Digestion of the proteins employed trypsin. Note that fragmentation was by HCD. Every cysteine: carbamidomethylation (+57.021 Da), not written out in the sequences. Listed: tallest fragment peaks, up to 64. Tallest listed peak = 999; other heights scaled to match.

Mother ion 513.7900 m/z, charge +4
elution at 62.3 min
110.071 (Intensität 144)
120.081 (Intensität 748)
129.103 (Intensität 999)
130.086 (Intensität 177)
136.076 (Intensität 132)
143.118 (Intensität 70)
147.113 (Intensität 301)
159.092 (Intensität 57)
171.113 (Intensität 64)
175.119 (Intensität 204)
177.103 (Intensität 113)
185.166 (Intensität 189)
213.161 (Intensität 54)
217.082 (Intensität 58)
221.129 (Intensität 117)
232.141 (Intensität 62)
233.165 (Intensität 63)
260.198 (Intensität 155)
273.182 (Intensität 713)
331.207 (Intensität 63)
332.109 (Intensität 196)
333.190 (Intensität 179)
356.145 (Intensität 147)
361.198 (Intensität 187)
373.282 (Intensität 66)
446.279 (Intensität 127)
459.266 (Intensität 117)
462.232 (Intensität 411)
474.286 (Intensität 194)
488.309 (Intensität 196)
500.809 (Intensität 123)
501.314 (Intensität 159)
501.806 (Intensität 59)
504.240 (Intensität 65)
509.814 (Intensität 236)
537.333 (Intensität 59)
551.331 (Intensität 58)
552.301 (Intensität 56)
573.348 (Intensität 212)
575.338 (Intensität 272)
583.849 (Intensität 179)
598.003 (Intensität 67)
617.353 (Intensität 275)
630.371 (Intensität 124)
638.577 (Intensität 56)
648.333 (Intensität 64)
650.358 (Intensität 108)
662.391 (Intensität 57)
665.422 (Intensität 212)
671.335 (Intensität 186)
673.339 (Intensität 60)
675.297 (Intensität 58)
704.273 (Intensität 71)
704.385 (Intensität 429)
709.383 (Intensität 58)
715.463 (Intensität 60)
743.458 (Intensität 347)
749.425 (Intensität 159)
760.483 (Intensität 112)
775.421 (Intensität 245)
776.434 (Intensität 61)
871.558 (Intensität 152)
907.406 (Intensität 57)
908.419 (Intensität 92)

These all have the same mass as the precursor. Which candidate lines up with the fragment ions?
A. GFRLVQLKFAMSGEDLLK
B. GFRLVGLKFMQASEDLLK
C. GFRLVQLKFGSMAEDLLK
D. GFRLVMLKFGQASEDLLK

Option B. In terms of matched b and y ions, the counts are 8 for A, 15 for B, 8 for C and 11 for D.

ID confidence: 99%
Assigned peaks:
129.103: y1-H2O
120.081: F immonium
704.385: y6
743.458: b7
147.113: y1
617.353: y5
575.338: b10^2+
775.421: y7
509.814: b9^2+
573.348: b5
332.109: SED internal
488.309: y4
474.286: b4
185.166: LV-CO internal
361.198: b3
130.086: y1-NH3
260.198: y2
871.558: b8
446.279: GLKF internal
630.371: b6
500.809: b9-H2O^2+
177.103: a2
143.118: GL-CO internal
373.282: y3
171.113: GL internal
715.463: a7
217.082: SE internal
213.161: LV internal